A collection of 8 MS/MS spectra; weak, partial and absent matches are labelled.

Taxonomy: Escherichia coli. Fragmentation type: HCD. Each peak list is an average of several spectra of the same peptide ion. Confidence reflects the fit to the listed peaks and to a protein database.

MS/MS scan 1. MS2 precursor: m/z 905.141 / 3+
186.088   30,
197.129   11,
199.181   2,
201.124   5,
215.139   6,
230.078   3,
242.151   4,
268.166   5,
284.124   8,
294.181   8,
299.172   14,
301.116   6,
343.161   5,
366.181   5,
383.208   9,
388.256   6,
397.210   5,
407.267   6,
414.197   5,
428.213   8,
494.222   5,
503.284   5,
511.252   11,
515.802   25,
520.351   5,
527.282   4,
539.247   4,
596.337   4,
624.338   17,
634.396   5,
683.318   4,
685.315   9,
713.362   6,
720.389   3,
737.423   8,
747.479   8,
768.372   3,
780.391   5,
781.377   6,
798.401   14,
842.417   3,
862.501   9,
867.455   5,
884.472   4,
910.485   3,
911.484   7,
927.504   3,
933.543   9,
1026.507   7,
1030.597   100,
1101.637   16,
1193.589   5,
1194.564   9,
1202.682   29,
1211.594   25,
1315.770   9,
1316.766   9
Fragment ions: 294.18 = y2, 407.27 = y3, 520.35 = y4, 634.40 = y5, 747.48 = y6, 862.50 = y7, 933.54 = y8, 1030.60 = y9, 515.80 = y9^2+, 1101.64 = y10, 1202.68 = y11, 1315.77 = y12, 186.09 = b2, 299.17 = b3, 428.21 = b4, 685.32 = b6, 798.40 = b7, 911.48 = b8, 1026.51 = b9, 539.25 = b5-NH3, 780.39 = b7-H2O, 781.38 = b7-NH3, 1194.56 = b11-H2O, 197.13 = internal LT-H2O, 215.14 = internal LT, 242.15 = internal QL, 284.12 = internal PAD, 343.16 = internal DLN, 397.21 = internal PADL, 414.20 = internal ADLN, 511.25 = internal PADLN, 624.34 = internal PADLNI, 1316.77 = y12 iso1
Putative peptide: GQLEQEILDN[Deamidated]AWLTAPADLNILFK
Posterior probability: 99%

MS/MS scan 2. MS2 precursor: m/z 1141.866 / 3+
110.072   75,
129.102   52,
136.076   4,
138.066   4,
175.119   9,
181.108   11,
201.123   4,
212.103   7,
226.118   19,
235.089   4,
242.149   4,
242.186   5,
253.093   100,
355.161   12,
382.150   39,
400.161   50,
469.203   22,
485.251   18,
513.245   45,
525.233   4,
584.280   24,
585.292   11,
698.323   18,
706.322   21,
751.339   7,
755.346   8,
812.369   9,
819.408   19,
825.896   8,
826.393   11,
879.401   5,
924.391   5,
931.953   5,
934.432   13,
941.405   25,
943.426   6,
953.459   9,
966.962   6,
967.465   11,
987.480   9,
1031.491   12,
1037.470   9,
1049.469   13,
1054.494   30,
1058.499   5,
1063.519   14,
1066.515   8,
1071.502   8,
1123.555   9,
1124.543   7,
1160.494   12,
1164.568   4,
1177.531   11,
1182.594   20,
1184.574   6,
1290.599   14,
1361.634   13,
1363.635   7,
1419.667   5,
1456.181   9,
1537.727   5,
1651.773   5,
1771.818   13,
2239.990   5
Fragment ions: 235.09 = y2, 706.32 = y6, 819.41 = y7, 934.43 = y8, 1049.47 = y9, 525.23 = y9^2+, 1177.53 = y10, 1290.60 = y11, 1361.63 = y12, 1363.64 = y25^2+, 1456.18 = y27^2+, 253.09 = b2, 400.16 = b3, 513.25 = b4, 584.28 = b5, 698.32 = b6, 755.35 = b7, 812.37 = b8, 941.41 = b9, 1054.49 = b10, 1182.59 = b11, 1651.77 = b15, 826.39 = b15^2+, 1537.73 = b28^2+, 1160.49 = y10-NH3, 382.15 = b3-H2O, 924.39 = b9-NH3, 1037.47 = b10-NH3, 1164.57 = b11-H2O, 1058.50 = b20-H2O^2+, 485.25 = a4, 226.12 = internal PQ, 242.15 = internal IQ, 242.19 = internal LK, 355.16 = internal PQE, 110.07 = imm(H), 585.29 = b5 iso1
Putative peptide: HDFIANGGELKPQEN[Deamidated]PN[Deamidated]AQAIQDDLKDIDSE
Posterior probability: 98%

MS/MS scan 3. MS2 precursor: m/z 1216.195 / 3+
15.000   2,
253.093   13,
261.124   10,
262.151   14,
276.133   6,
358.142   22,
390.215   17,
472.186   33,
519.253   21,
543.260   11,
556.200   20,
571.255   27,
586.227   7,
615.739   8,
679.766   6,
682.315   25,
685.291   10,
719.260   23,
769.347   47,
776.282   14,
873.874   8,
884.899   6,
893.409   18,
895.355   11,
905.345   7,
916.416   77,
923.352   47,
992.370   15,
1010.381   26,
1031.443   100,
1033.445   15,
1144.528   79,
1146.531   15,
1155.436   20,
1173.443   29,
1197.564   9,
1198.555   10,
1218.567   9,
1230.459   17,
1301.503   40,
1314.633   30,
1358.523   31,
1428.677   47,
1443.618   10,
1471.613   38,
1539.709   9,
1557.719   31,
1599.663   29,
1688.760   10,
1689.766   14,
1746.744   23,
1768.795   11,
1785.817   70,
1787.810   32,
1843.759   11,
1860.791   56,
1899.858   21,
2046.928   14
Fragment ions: 262.15 = y2, 519.25 = y4, 682.32 = y5, 769.35 = y6, 916.42 = y7, 1031.44 = y8, 1144.53 = y9, 1314.63 = y11, 1428.68 = y12, 1557.72 = y13, 1688.76 = y14, 1785.82 = y15, 893.41 = y15^2+, 253.09 = b2, 556.20 = b5, 719.26 = b6, 776.28 = b7, 923.35 = b8, 1010.38 = b9, 1173.44 = b10, 1230.46 = b11, 615.74 = b11^2+, 1301.50 = b12, 1358.52 = b13, 679.77 = b13^2+, 1471.61 = b14, 1599.66 = b15, 1746.74 = b16, 873.87 = b16^2+, 1197.56 = y10-H2O, 1539.71 = y13-H2O, 1768.80 = y15-NH3, 884.90 = y15-NH3^2+, 905.35 = b8-H2O, 992.37 = b9-H2O, 1155.44 = b10-H2O, 1843.76 = b17-H2O, 895.36 = a8, 1443.62 = a14, 276.13 = internal QF, 358.14 = internal PME, 472.19 = internal PMEN, 571.26 = internal PMENV, 1198.56 = y10-H2O iso1, 1689.77 = y14 iso1
Putative peptide: HDTSDYGFSYGAGLQFN[Deamidated]PMENVALDFSYEQSR
Posterior probability: 99%

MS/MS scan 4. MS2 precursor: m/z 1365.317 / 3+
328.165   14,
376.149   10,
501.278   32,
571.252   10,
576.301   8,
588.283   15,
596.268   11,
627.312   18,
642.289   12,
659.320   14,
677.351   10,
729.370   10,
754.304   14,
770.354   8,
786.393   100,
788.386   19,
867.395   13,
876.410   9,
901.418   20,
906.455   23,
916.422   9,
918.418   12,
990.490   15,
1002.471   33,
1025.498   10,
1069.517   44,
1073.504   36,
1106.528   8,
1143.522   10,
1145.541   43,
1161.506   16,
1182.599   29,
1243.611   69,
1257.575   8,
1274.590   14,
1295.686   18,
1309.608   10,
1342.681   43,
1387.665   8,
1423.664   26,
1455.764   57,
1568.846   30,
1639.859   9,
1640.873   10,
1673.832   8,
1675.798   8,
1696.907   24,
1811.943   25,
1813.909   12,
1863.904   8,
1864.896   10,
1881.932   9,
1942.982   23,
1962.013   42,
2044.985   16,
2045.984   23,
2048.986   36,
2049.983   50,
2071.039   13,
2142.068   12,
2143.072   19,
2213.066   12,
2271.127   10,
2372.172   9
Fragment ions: 576.30 = y5, 677.35 = y6, 906.46 = y8, 1069.52 = y9, 1182.60 = y10, 1295.69 = y11, 2049.98 = y17, 1025.50 = y17^2+, 2213.07 = y18, 1309.61 = b12, 1423.66 = b13, 1881.93 = b17, 2044.99 = b18, 2142.07 = b19, 659.32 = y6-H2O, 788.39 = y7-NH3, 876.41 = b16-NH3^2+, 1863.90 = b17-H2O, 1864.90 = b17-NH3, 376.15 = internal PYD, 2045.98 = b18 iso1, 2143.07 = b19 iso1
Putative peptide: GSIIANMLQEHDNPFTLYPYDTN[Deamidated]YLIYTQTSDLNK
Posterior probability: 90%

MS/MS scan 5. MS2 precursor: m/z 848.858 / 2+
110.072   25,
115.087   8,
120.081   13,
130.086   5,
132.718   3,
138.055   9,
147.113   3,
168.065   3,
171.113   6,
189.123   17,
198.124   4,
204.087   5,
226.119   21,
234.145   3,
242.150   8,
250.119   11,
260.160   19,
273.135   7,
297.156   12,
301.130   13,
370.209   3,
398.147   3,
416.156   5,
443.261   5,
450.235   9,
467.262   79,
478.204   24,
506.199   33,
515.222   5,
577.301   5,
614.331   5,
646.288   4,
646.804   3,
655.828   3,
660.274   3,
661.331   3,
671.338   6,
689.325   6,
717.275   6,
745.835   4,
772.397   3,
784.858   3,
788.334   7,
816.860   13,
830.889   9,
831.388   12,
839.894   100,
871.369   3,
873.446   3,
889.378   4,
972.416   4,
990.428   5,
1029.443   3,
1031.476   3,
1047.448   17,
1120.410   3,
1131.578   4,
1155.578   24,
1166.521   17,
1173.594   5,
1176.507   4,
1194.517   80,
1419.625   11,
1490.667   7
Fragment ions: 147.11 = y1, 234.15 = y2, 577.30 = y5, 301.13 = b2, 416.16 = b3, 1120.41 = b9, 130.09 = y1-NH3, 1031.48 = y10-CH4SO, 398.15 = b3-H2O, 273.14 = a2, 816.86 = prec-CH4SO^2+, 110.07 = imm(H)
Putative peptide: HYDWN[Deamidated]GAM[Oxidation]QPM[Oxidation]VSK
Posterior probability: 90%

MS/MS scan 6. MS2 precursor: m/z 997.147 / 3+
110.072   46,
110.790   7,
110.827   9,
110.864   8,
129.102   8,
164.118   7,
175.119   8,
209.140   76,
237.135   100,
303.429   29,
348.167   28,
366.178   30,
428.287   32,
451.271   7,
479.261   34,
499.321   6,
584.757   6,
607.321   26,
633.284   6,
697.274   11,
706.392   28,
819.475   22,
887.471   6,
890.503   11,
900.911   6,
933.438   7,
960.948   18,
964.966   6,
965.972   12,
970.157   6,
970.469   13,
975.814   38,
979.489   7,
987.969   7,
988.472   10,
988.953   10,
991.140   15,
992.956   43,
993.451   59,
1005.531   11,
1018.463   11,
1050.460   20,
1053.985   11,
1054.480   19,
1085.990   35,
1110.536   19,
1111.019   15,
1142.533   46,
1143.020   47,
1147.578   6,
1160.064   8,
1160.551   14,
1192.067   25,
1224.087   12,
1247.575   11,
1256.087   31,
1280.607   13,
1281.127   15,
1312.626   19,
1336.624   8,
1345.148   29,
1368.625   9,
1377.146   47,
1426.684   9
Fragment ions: 175.12 = y1, 697.27 = y5, 584.76 = y9^2+, 992.96 = y17^2+, 1050.46 = y18^2+, 1085.99 = y19^2+, 1142.53 = y20^2+, 1192.07 = y21^2+, 1256.09 = y22^2+, 1312.63 = y23^2+, 1377.15 = y24^2+, 1426.68 = y25^2+, 237.14 = b2, 366.18 = b3, 479.26 = b4, 607.32 = b5, 706.39 = b6, 819.48 = b7, 890.50 = b8, 1005.53 = b9, 633.28 = y5-CH4SO, 960.95 = y17-CH4SO^2+, 1018.46 = y18-CH4SO^2+, 1053.99 = y19-CH4SO^2+, 1110.54 = y20-CH4SO^2+, 1160.06 = y21-CH4SO^2+, 1224.09 = y22-CH4SO^2+, 1247.58 = y22-NH3^2+, 1345.15 = y24-CH4SO^2+, 1368.63 = y24-NH3^2+, 348.17 = b3-H2O, 209.14 = a2, 451.27 = a4, 975.81 = prec-CH4SO^3+, 991.14 = prec-H2O^3+, 110.07 = imm(H), 993.45 = y17^2+ iso1, 1054.48 = y19-CH4SO^2+ iso1, 1111.02 = y20-CH4SO^2+ iso1, 1143.02 = y20^2+ iso1, 1160.55 = y21-CH4SO^2+ iso1
Putative peptide: HVEIQVLADGQGNAIYLAERDC[Carbamidomethyl]SM[Oxidation]QR
Posterior probability: 90%

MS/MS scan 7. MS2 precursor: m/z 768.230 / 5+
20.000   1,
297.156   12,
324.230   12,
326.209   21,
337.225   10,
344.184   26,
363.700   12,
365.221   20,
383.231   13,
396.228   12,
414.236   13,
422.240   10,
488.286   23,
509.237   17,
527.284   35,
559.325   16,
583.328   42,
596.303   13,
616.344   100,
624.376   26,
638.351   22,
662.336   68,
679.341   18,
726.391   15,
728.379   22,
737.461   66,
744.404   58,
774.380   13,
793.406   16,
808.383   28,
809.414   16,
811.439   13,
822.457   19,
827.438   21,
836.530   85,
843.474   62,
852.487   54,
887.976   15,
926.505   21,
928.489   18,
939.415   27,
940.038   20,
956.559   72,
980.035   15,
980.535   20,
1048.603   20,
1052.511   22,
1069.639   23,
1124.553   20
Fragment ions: 488.29 = y5, 559.33 = y6, 616.34 = y7, 744.40 = y8, 843.47 = y9, 422.24 = y9^2+, 956.56 = y10, 1069.64 = y11, 940.04 = y19^2+, 414.24 = b4, 624.38 = b6, 737.46 = b7, 836.53 = b8, 1048.60 = b10, 822.46 = b16^2+, 887.98 = b17^2+, 980.04 = b19^2+, 396.23 = b4-H2O, 297.16 = internal PAQ, 324.23 = internal PIL, 509.24 = internal PDPAQ, 596.30 = internal PAQVAE, 980.54 = b19^2+ iso1
Putative peptide: GKIDPILVPDPAQVAEMLAPVLTGNDLILVQGAGNIGK
Posterior probability: 90%

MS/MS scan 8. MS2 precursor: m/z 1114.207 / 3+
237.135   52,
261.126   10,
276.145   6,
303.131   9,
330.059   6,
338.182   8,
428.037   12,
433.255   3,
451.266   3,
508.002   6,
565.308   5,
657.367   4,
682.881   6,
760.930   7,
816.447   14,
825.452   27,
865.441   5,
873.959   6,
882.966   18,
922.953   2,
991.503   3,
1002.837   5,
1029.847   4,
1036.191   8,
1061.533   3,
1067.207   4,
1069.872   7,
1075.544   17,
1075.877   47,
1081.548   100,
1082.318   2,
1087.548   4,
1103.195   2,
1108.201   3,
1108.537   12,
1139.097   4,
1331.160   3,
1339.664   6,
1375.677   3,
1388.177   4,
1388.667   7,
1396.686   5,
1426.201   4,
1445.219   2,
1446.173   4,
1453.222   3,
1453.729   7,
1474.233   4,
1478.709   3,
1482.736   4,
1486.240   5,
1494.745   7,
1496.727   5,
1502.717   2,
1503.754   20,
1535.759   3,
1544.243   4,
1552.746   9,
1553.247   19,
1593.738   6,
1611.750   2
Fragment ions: 657.37 = y6, 682.88 = y12^2+, 760.93 = y13^2+, 825.45 = y14^2+, 882.97 = y15^2+, 1388.67 = y24^2+, 1552.75 = y27^2+, 237.14 = b2, 338.18 = b3, 451.27 = b4, 565.31 = b5, 816.45 = y14-H2O^2+, 873.96 = y15-H2O^2+, 1139.10 = y20-NH3^2+, 1339.66 = y24-H3PO4^2+, 1396.69 = y25-H3PO4^2+, 1453.22 = y26-H3PO4^2+, 1503.75 = y27-H3PO4^2+, 1544.24 = y27-NH3^2+, 433.26 = b4-H2O, 1478.71 = b14-H3PO4, 1593.74 = b15-H3PO4, 1081.55 = prec-H3PO4^3+, 1108.20 = prec-H2O^3+, 1108.54 = prec-NH3^3+, 1453.73 = y26-H3PO4^2+ iso1, 1553.25 = y27^2+ iso1
Putative peptide: HVTLNGS[Phospho]EESIITDDERPFVAHRPSAVQR
Posterior probability: 45%
Alternative assignments: HVTLNGSEES[Phospho]IITDDERPFVAHRPSAVQR 25%; HVTLNGSEESIIT[Phospho]DDERPFVAHRPSAVQR 15%; HVTLNGSEESIITDDERPFVAHRPS[Phospho]AVQR 5%